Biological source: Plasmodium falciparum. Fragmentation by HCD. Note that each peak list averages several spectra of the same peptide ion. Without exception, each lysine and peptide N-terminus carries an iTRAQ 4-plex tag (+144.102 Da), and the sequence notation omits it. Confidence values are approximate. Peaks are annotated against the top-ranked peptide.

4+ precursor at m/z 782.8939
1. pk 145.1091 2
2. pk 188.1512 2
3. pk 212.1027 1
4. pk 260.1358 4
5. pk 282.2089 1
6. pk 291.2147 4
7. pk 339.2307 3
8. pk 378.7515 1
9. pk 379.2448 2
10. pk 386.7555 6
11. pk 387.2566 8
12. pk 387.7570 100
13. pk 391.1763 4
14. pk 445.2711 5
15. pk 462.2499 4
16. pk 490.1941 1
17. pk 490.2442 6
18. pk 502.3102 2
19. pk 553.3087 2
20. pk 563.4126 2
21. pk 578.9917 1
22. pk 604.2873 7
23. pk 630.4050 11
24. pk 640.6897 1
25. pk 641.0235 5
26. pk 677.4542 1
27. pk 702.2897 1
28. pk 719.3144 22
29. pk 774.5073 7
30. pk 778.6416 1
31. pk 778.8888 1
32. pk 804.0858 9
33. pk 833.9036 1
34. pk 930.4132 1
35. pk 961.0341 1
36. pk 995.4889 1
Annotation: 291.2147 = y1, 563.4126 = y2, 282.2089 = y2++, 677.4542 = y3, 339.2307 = y3++, 774.5073 = y4, 387.7570 = y4++, 445.2711 = y5++, 553.3087 = y7++, 578.9917 = y11+++, 961.0341 = y13++, 641.0235 = y13+++, 804.0858 = y17+++, 260.1358 = b1, 391.1763 = b2, 490.2442 = b3, 604.2873 = b4, 719.3144 = b5, 930.4132 = b7, 833.9036 = b12++, 379.2448 = y4-NH3++, 702.2897 = b5-NH3, 462.2499 = a3, 778.6416 = p-NH3++++, 212.1027 = int PN, 490.1941 = int DPNY, 145.1091 = cleaved tag, 778.8888 = p-NH3++++ isotope
Putative IDs: {"DMVNDPNYDSVKVEETDDPNKK": "firm"}
Theoretical neutral mass: 3127.5467 Da | Backbone bonds with an ion: 15 of 21 | Residues whose order the peaks leave open: P6-N7, Y8-D9, S10-V11, V13-E15, T16-D17